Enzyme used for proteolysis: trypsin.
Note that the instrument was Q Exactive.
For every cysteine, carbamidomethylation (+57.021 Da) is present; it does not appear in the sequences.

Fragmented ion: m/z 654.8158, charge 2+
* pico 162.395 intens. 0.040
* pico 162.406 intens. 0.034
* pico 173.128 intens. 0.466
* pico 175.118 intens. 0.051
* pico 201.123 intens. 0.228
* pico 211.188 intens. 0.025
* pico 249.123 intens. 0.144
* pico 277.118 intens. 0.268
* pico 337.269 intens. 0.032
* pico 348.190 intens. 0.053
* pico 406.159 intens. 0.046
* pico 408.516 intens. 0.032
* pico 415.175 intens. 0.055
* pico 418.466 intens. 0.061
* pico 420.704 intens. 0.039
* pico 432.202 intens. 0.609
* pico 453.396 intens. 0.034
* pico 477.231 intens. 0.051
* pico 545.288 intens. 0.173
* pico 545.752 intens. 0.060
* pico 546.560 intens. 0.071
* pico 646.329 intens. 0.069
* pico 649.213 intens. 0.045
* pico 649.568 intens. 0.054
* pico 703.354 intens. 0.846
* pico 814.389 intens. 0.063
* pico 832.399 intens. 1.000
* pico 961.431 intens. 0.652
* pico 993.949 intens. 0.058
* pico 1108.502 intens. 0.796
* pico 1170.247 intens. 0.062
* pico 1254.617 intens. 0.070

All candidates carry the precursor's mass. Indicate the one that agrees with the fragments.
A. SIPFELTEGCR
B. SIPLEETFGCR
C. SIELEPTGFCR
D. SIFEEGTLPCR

Result: D, SIFEEGTLPCR.

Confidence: 0.99
Fragment ions:
832.399,y7
703.354,y6
1108.502,y9
961.431,y8
432.202,y3
173.128,a2
277.118,internal-FE
201.123,b2
545.288,y4
249.123,internal-FE-28
646.329,y5
814.389,y7-18
545.752,y9-18^2+
415.175,y3-17
348.190,b3
175.118,y1
477.231,b4
406.159,internal-FEE